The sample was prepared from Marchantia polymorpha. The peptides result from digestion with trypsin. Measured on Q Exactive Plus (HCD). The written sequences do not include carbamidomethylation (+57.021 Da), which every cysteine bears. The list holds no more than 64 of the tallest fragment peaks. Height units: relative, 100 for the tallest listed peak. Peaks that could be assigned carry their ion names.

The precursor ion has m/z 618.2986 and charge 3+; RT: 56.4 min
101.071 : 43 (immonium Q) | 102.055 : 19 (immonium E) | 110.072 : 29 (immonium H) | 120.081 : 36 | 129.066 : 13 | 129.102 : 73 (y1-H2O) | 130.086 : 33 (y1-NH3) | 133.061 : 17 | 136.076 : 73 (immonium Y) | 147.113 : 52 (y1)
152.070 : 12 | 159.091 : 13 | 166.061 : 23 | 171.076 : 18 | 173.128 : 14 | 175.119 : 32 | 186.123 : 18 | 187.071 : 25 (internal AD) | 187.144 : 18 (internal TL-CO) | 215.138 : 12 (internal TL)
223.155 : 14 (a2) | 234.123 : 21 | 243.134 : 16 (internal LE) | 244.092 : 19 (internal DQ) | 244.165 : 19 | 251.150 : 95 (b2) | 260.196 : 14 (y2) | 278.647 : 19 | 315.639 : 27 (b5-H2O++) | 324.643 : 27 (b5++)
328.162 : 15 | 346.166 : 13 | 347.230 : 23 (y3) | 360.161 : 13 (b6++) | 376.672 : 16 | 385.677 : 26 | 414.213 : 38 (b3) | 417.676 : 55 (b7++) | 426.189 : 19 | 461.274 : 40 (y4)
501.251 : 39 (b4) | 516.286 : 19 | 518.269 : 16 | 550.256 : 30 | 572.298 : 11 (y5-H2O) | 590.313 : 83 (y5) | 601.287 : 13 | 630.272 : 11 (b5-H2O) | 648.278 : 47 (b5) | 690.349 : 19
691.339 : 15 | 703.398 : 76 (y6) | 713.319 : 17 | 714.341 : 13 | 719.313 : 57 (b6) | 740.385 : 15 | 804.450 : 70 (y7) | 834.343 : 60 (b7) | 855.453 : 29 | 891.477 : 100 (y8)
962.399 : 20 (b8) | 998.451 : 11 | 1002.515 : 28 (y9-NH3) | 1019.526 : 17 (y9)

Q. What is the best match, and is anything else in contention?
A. LHYSM[Oxidation]ADQSTLENSIK 99%

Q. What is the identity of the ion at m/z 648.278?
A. The peak at m/z 648.278 is the ion b5, which here means the first 5 residues (LHYSM), charge 1+.